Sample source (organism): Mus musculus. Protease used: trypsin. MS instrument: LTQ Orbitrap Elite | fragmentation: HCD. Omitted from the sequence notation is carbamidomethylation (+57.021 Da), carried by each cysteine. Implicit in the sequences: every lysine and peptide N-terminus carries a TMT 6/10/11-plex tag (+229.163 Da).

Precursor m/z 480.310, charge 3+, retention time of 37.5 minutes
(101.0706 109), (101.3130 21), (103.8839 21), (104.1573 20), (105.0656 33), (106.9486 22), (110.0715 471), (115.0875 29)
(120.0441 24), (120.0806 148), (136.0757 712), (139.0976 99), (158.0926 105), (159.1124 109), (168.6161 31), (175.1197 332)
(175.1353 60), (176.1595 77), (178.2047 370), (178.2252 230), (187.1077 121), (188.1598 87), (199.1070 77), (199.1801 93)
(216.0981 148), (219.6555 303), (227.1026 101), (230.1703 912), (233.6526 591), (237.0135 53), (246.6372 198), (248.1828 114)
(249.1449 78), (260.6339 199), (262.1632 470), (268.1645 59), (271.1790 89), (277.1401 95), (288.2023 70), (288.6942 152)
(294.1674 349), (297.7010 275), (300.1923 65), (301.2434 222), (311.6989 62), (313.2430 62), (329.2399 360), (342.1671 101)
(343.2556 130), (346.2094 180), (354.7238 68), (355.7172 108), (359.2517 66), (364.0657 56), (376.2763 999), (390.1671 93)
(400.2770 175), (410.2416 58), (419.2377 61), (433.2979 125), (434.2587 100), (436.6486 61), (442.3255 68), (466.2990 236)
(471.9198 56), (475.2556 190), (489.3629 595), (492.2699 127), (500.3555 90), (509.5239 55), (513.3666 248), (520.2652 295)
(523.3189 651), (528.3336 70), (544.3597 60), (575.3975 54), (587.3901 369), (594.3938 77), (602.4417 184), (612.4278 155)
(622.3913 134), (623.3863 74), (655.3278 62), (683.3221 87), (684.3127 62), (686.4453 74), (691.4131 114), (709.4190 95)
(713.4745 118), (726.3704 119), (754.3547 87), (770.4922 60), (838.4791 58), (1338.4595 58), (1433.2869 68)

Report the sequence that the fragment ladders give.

A neutral mass of 1437.908 Da follows from the precursor at m/z 480.310 with charge 3+.

y ladder, read from the C-terminal end, beginning with water plus a proton (19.018):
y1 376.2763: +357.2585 = K(+229.16)
y2 489.3629: +113.0866 = L/I
y3 602.4417: +113.0788 = L/I
Subtract the last y ion from the whole peptide (MH+): 836.47 = a stretch that the mass alone does not identify

From the N-terminus, the b series, with one proton (1.007) as its origin:
b1 329.2399: +328.2326 = V with the terminal +229.16
b2 466.2990: +137.0591 = H
b3 523.3189: +57.0199 = G
b4 622.3913: +99.0724 = V
b5 709.4190: +87.0277 = S

From b 709.4190, y 602.4417 and the neutral mass: 128.06 = Q

Sequence matched: VHGVSQLIK (theoretical mass 1437.907 Da). Telling L from I takes more than these masses.

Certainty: 99%
Matched peaks: 376.2763 -> y1, 230.1703 -> cleaved tag, 523.3189 -> b3, 489.3629 -> y2, 233.6526 -> b2^2+, 110.0715 -> imm(H), 262.1632 -> b3^2+, 329.2399 -> b1, 466.2990 -> b2, 301.2434 -> a1, 602.4417 -> y3, 346.2094 -> b5-H2O^2+, 622.3913 -> b4, 713.4745 -> y4-NH3, 691.4131 -> b5-H2O, 101.0706 -> imm(Q), 709.4190 -> b5, 594.3938 -> a4, 359.2517 -> y1-NH3, 311.6989 -> b4^2+, 419.2377 -> b6^2+, 410.2416 -> b6-H2O^2+